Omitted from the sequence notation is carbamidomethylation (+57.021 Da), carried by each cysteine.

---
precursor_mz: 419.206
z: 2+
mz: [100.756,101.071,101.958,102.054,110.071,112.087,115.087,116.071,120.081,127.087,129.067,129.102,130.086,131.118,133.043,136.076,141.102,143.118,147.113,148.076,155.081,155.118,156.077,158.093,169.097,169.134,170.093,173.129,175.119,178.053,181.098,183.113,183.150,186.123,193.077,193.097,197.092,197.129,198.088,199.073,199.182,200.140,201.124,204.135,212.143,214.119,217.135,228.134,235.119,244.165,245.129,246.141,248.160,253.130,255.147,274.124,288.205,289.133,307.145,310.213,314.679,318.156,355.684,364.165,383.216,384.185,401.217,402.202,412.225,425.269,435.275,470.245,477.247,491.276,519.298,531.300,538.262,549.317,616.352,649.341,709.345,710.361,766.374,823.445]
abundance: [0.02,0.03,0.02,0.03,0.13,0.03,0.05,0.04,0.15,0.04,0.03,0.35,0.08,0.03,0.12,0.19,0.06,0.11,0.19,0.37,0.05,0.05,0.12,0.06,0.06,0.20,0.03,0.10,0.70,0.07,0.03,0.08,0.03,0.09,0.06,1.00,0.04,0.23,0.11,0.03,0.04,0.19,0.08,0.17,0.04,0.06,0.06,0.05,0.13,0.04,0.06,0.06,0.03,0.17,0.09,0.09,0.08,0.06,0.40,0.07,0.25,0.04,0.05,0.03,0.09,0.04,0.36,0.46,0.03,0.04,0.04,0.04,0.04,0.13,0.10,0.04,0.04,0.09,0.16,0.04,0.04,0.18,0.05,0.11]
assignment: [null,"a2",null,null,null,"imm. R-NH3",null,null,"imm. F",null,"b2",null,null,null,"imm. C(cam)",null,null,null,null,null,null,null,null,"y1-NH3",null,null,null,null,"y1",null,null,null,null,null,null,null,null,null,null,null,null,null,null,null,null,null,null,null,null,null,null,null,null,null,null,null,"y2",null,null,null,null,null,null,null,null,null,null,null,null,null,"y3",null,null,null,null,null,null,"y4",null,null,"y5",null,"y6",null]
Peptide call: AGCNFLR [90%]
Modified residues: only the fixed ones | Formula: C35H56N12O10S | Calculated mass: 836.3963 Da | Matched intensity: 15% | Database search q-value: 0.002 | Protein match: RNA 3'-terminal phosphate cyclase-like protein (Rcl1, Q9JJT0) | Location: 11-17 | Species: Mus musculus | Observed mass: 836.397 Da | Residues whose order the peaks leave open: none

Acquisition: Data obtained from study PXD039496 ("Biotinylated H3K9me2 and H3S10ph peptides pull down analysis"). The sample comes from Mus musculus. Sample details: strain: EGFP-SSC cell line; material: spermatogonial stem cell lysate; treatment: H3K9me2 peptide bait; time: 48 h differentiation co-culture; extract: biotin-streptavidin peptide pull-down, on-bead digest. Protease used: trypsin. Which instrument? Orbitrap Fusion Lumos. Multiply charged fragments may be listed at their singly charged m/z, since the data were charge-deconvoluted.